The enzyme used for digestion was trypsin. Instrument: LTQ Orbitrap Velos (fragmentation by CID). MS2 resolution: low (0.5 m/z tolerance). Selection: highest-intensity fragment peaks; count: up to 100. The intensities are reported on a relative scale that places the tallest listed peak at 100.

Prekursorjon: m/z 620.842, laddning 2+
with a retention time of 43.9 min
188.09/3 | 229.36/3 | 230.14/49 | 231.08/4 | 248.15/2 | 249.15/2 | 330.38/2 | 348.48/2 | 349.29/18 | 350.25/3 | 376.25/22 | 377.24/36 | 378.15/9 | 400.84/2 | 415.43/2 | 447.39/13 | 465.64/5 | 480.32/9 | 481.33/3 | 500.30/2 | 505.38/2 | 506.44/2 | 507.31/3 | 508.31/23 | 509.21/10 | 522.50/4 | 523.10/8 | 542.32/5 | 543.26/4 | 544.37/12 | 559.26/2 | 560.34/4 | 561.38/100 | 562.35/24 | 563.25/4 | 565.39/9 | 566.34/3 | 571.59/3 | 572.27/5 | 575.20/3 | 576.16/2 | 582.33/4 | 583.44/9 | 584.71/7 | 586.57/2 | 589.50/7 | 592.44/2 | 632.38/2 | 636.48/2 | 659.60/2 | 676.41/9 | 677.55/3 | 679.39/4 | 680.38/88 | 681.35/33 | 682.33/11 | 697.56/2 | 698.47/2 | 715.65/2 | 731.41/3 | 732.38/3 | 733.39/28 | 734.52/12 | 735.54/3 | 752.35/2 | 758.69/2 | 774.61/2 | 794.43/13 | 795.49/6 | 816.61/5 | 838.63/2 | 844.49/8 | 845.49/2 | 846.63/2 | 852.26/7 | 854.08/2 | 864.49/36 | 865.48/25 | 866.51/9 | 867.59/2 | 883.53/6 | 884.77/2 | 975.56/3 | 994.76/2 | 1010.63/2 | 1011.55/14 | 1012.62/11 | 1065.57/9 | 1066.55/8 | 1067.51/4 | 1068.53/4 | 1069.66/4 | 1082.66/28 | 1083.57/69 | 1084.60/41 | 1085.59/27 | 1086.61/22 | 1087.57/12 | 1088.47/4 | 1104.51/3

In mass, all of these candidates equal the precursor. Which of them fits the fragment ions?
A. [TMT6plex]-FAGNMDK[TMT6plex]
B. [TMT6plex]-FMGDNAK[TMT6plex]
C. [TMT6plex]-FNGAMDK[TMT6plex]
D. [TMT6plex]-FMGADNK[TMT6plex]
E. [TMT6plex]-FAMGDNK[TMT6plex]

B, peptide [TMT6plex]-FMGDNAK[TMT6plex]. Totals of matched b and y ions: 5 for A, 11 for B, 4 for C, 9 for D and 5 for E.

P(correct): 99%
What each peak is: 376.25 is y1 | 447.39 is y2 | 561.38 is y3 | 676.41 is y4 | 733.39 is y5 | 864.49 is y6 | 377.24 is b1 | 508.31 is b2 | 565.39 is b3 | 680.38 is b4 | 794.43 is b5 | 865.48 is b6 | 544.37 is y3-NH3 | 349.29 is a1 | 480.32 is a2 | 378.15 is b1+i | 509.21 is b2+i | 562.35 is y3+i | 566.34 is b3+i | 677.55 is y4+i | 681.35 is b4+i | 734.52 is y5+i | 795.49 is b5+i | 866.51 is b6+i